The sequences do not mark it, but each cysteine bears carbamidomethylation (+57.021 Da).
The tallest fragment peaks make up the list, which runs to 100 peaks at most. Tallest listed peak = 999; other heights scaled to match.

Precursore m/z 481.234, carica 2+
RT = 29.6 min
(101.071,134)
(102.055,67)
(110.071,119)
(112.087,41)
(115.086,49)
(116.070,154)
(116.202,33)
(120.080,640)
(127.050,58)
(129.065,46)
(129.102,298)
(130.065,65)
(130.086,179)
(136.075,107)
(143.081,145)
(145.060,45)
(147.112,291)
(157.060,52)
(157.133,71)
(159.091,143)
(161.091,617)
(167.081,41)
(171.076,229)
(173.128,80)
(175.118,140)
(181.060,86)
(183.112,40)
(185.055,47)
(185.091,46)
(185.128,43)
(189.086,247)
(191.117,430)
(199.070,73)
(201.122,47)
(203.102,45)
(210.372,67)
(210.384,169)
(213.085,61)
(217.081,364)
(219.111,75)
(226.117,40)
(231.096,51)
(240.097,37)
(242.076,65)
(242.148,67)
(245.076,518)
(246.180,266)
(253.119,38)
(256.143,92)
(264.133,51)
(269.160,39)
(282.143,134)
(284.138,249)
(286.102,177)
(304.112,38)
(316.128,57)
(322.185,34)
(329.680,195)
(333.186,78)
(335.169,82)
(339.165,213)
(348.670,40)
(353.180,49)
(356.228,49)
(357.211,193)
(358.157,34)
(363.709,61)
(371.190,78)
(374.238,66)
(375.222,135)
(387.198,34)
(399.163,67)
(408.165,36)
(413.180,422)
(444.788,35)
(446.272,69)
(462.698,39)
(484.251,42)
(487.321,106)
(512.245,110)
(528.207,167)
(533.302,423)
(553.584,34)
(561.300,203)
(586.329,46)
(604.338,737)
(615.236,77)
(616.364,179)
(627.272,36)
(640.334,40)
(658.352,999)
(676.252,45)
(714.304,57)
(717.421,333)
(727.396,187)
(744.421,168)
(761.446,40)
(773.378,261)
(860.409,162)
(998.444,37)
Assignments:
* 102.055 = imm E
* 129.102 = y1-H2O
* 130.086 = y1-NH3
* 147.112 = y1
* 159.091 = imm W
* 161.091 = a2
* 171.076 = b2-H2O
* 189.086 = b2
* 246.180 = y2
* 286.102 = b3-H2O
* 304.112 = b3
* 329.680 = y5++
* 357.211 = y3-H2O
* 375.222 = y3
* 399.163 = internal DPW
* 413.180 = internal PWE
* 512.245 = internal PWEV
* 528.207 = internal DPWE
* 561.300 = y4
* 658.352 = y5
* 773.378 = y6
* 860.409 = y7
Top candidate: TSDPWEVK [0.99]
Formula: C43H64N10O15
Explained intensity: 39%
Bonds covered: 7 of 7
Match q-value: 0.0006
Measured neutral mass: 960.453 Da
Order not shown by the fragments: none

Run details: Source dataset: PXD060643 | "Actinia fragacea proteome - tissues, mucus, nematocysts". Derived from Actinia fragacea. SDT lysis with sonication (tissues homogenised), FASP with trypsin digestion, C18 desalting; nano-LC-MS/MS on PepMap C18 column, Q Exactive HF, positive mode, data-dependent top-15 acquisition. Recorded for this sample: extract: SDT buffer protein extract, trypsin digest. Digestion: trypsin. What were the spectra measured on? Q Exactive HF.